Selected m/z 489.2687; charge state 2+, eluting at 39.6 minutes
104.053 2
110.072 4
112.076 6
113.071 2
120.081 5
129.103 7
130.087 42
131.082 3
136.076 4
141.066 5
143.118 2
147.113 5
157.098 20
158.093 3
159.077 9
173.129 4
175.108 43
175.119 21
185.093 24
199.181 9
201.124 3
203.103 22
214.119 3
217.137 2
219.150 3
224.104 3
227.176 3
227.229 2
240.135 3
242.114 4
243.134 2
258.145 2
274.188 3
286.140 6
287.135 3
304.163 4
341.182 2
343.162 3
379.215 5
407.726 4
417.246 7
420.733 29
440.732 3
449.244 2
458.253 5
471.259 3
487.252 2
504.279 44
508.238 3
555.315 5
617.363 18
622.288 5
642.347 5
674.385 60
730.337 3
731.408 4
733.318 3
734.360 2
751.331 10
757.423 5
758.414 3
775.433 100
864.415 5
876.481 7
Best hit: TTTGLSLER
Conf.: 99%
Modifications: none
Calculated monoisotopic mass: 976.5189 Da
Error: +4.0 ppm
Bond coverage: 7 of 8
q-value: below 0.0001
Protein match: Bucky ball (buc, H0WFA5)
Protein's organism: Danio rerio
Order taken from the database: T3-G4
Peak annotations: internal TG-CO 131.082 | internal TG-H2O 141.066 | y1-NH3 158.093 | internal TG 159.077 | internal LS-CO 173.129 | a2 175.108 | y1 175.119 | b2-H2O 185.093 | internal LS 201.124 | b2 203.103 | internal GLS-H2O 240.135 | internal LE 243.134 | internal GLS 258.145 | b3-H2O 286.140 | y2-NH3 287.135 | y2 304.163 | b4-H2O 343.162 | y7-H2O++ 379.215 | y3 417.246 | y4-NH3 487.252 | y4 504.279 | y5 617.363 | y7-H2O 757.423 | y7-NH3 758.414 | y7 775.433 | y8 876.481

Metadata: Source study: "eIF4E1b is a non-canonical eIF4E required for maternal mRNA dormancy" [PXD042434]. The sample was taken from Danio rerio. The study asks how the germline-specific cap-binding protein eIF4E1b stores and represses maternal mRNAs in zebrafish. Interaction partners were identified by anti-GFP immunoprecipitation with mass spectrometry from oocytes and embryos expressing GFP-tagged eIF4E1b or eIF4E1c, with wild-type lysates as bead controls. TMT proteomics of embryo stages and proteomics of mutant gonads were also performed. Anti-GFP agarose immunoprecipitation from oocyte or embryo lysates, on-bead tryptic digestion; nanoLC (PepMap C18, 120 min gradient) on Orbitrap Exploris 480 or Orbitrap Eclipse with FAIMS, data-dependent acquisition. Digestion of the proteins employed trypsin. Fragmented by HCD.